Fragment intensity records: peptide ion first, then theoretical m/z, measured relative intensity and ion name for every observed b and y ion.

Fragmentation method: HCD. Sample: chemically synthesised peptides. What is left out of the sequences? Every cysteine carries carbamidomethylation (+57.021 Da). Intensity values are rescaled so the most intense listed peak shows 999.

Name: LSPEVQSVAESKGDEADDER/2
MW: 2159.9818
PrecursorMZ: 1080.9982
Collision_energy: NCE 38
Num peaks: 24
175.119 185 y1
201.123 54 b2
298.176 126 b3
304.162 999 y2
419.188 310 y3
427.219 117 b4
526.287 65 b5
534.215 67 y4
605.253 170 y5
661.279 19 y12++
734.295 441 y6
754.329 27 y14++
818.358 31 y15++
849.322 67 y7
867.892 94 y16++
906.344 375 y8
980.940 173 y18++
1034.438 145 y9
1121.471 322 y10
1250.513 206 y11
1321.550 475 y12
1420.619 132 y13
1507.651 168 y14
1635.709 55 y15

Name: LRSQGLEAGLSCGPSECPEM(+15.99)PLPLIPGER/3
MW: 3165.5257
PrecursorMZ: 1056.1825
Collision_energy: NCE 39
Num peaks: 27
175.119 177 y1
181.095 27 y3++
270.192 32 b2
304.162 14 y2
357.224 20 b3
361.183 27 y3
391.232 19 y7++
458.236 999 y4
485.283 31 b4
542.305 33 b5
571.320 131 y5
655.389 67 b6
684.404 36 y6
781.457 551 y7
784.431 175 b7
855.468 66 b8
894.541 37 y8
912.490 96 b9
991.594 402 y9
1025.574 91 b10
1112.606 50 b11
1272.636 39 b12
1329.658 68 b13
1364.724 39 y12
1513.743 9 b15
1642.785 54 b16
1802.816 11 b17

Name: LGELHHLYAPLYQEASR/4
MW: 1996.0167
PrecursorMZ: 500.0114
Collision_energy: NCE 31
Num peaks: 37
167.098 6 y3++
171.113 18 b2
175.119 128 y1
231.619 3 y4++
262.151 142 y2
295.648 31 y5++
300.155 25 b3
333.188 472 y3
344.182 10 b6++
345.519 5 b9+++
377.180 25 y6++
400.724 53 b7++
413.239 8 b4
462.231 827 y4
482.248 215 y8++
482.256 215 b8++
517.767 999 y9++
517.775 999 b9++
550.298 22 b5
566.301 547 b10++
590.289 502 y5
622.843 245 b11++
687.357 62 b6
704.375 32 b12++
724.370 2 y12++
753.353 102 y6
768.404 5 b13++
800.441 64 b7
866.437 11 y7
963.489 74 y8
963.505 74 b8
1034.526 300 y9
1034.542 300 b9
1131.595 10 b10
1197.590 3 y10
1244.679 42 b11
1407.742 3 b12

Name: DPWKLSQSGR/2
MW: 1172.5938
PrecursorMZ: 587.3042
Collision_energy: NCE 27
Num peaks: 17
175.119 9 y1
213.087 39 b2
232.140 7 y2
319.172 15 y3
388.225 32 y7++
399.166 61 b3
447.231 23 y4
481.264 143 y8++
527.261 31 b4
529.791 999 y9++
534.263 143 y5
640.345 37 b5
647.347 250 y6
727.377 8 b6
775.442 148 y7
855.436 2 b7
961.521 48 y8

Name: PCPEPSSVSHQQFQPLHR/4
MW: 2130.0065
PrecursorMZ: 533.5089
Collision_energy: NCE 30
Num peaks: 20
175.119 89 y1
258.091 417 b2
261.661 124 y4++
312.178 100 y2
425.262 39 y3
484.186 209 b4
522.315 999 y4
527.283 110 y8++
549.950 93 y14+++
595.812 58 y9++
603.764 57 b11++
625.315 63 y16+++
639.329 105 y10++
650.373 68 y5
667.793 281 b12++
688.863 43 y11++
732.379 138 y12++
741.328 151 b13++
775.895 56 y13++
824.421 302 y14++

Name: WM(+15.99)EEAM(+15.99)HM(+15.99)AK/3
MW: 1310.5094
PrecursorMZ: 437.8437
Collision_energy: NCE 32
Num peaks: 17
147.113 543 y1
218.150 511 y2
251.626 291 y4++
325.143 138 y5++
334.122 240 b2
360.662 236 y6++
365.185 695 y3
425.183 223 y7++
489.705 248 y8++
502.244 999 y4
563.222 331 y9++
592.207 135 b4
649.280 209 y5
663.244 111 b5
720.317 405 y6
849.359 315 y7
978.402 96 y8

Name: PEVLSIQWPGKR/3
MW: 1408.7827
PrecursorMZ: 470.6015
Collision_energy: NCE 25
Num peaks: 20
175.119 87 y1
227.103 329 b2
229.148 283 y4++
322.187 83 y5++
326.171 170 b3
360.235 80 y3
386.217 26 y6++
439.255 105 b4
442.759 61 y7++
457.288 999 y4
486.275 199 y8++
526.287 211 b5
542.817 284 y9++
592.351 601 y10++
643.367 466 y5
656.872 280 y11++
767.430 200 b7
771.426 163 y6
884.510 41 y7
971.542 83 y8

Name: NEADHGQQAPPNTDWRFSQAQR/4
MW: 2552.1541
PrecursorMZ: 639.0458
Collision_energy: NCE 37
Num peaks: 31
175.119 218 y1
244.093 107 b2
303.178 22 y2
315.130 22 b3
374.215 15 y3
376.652 73 b7++
440.681 42 b8++
446.741 27 y7++
502.273 22 y4
502.580 56 y12+++
534.931 137 y13+++
539.781 999 y8++
567.216 59 b5
589.305 72 y5
597.294 34 y9++
624.237 63 b6
647.818 39 y10++
704.839 145 y11++
708.675 22 y18+++
736.374 133 y6
752.296 178 b7
753.366 864 y12++
801.892 952 y13++
837.411 114 y14++
880.354 120 b8
901.440 46 y15++
951.391 99 b9
965.469 30 y16++
993.980 55 y17++
1062.510 19 y18++
1078.554 66 y8